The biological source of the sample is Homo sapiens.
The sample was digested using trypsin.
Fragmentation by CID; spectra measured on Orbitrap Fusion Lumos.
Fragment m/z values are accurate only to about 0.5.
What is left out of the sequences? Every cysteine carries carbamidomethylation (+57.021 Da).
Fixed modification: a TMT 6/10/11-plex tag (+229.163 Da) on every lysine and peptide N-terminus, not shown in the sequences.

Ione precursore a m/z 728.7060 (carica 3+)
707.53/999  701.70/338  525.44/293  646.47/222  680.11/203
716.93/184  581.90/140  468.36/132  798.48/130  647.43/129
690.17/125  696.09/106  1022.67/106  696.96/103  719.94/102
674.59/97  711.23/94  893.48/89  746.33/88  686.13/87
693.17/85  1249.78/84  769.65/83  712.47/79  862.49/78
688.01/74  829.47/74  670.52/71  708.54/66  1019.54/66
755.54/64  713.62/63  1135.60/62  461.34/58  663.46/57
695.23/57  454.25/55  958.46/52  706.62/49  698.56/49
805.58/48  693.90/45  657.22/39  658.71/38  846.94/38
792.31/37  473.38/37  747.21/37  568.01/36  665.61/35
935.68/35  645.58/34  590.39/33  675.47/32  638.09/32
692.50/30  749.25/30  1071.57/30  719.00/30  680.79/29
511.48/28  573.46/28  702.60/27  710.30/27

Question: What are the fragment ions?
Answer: 461.34 is y_4+, 590.39 is y_5+ +E, 746.33 is y_7+ +VG, 893.48 is y_8+ +M[Oxidation], 1022.67 is y_9+ +E, 1135.60 is y_10+ +L, 1249.78 is y_11+ +N, 693.90 is y_12++ +H, 670.52 is b_4+, 798.48 is b_5+ +Q, 935.68 is b_6+ +H, 468.36 is b_6++, 581.90 is b_8++ +NL, 646.47 is b_9++ +E, 719.94 is b_10++ +M[Oxidation], 769.65 is b_11++ +V, 862.49 is b_13++ +GE, 680.11 is b_16+++ +GTR, 711.23 is b_10-H2O++, 525.44 is b_3-NH3+ or b_7++, 747.21 is y_7+ isotope

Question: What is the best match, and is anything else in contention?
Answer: AQLQQHNLEM[Oxidation]VGEGTRQ
Conf.: 99%
Also possible: none

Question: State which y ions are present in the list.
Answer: y4, y5, y7, y8, y9, y10, y11 and y12.

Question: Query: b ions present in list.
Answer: b4, b5, b6, b8, b9, b10, b11, b13 and b16.

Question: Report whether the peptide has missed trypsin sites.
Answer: 1 missed, following R16.

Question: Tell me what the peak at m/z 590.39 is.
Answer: At m/z 590.39 the ion is y_5+, which denotes the last 5 residues (EGTRQ), charge 1+.